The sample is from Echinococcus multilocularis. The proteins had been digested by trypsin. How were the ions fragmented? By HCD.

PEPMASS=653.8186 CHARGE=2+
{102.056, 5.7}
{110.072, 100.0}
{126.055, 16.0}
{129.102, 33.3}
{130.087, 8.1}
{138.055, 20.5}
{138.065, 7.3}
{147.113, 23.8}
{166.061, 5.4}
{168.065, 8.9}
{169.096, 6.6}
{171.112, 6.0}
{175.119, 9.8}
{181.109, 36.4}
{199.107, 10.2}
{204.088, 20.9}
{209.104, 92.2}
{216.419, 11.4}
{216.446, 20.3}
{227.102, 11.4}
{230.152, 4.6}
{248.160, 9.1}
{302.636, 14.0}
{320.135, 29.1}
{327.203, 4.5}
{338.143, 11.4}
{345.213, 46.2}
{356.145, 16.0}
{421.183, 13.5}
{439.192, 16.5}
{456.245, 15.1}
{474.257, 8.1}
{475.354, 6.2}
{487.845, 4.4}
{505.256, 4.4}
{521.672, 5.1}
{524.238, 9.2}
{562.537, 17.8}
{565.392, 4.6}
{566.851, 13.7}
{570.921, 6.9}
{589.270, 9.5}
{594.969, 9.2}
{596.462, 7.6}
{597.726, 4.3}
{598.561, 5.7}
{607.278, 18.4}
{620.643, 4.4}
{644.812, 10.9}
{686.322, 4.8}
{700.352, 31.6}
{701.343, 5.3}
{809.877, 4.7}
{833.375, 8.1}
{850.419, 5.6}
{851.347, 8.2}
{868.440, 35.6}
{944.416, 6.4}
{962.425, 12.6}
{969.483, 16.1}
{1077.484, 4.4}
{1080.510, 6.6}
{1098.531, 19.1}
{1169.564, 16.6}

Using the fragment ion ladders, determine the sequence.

Since the precursor at m/z 653.8186 has charge 2+, its neutral mass is 1305.623 Da.

y ladder (C-terminus first), start = water + proton (19.018):
y1 147.113: +128.095 = K
y2 248.160: +101.047 = T
y3 345.213: +97.053 = P
y4 474.257: +129.044 = E
y6 700.352: +226.095 = possibly E + P
y8 868.440: +168.088 = possibly A + P
y9 969.483: +101.043 = T
y10 1098.531: +129.048 = E
y11 1169.564: +71.033 = A
Step from the final y ion to the whole peptide (MH+): 137.07 = H

b fragments, read from the N-terminus, starting with one proton (1.007):
b2 209.104: +208.097 = possibly A + H
b3 338.143: +129.039 = E
b4 439.192: +101.049 = T
b6 607.278: +168.086 = possibly A + P
b8 833.375: +226.097 = possibly E + P
b9 962.425: +129.050 = E
End of the b ladder to MH+ - H2O: 326.19 = an unassigned stretch

The steps fix HAET[gap 168.086][gap 226.097]EPTK, where a mass stands for residues that they leave open.

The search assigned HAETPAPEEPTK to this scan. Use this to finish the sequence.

168.086 Da is PA, whose residues add up to 168.090.
226.097 Da is PE, whose residues add up to 226.095.
The peptide's calculated mass is 1305.620 Da.

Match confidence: very high, 99%
Ions assigned: y1 = 147.11, y2 = 248.16, y3 = 345.21, y4 = 474.26, y6 = 700.35, y8 = 868.44, y9 = 969.48, y10 = 1098.53, y11 = 1169.56, b2 = 209.10, b3 = 338.14, b4 = 439.19, b6 = 607.28, b8 = 833.38, b9 = 962.43, y1-H2O = 129.10, y1-NH3 = 130.09, y2-H2O = 230.15, y3-H2O = 327.20, y4-H2O = 456.25, y8-H2O = 850.42, y10-H2O = 1080.51, b3-H2O = 320.14, b4-H2O = 421.18, b6-H2O = 589.27, b7-H2O = 686.32, b9-H2O = 944.42, a2 = 181.11, p-H2O^2 = 644.81, int PA = 169.10, int TP-CO = 171.11, int TP = 199.11, int PE = 227.10, int PEE = 356.15, int PAPEE = 524.24, immonium E = 102.06, immonium H = 110.07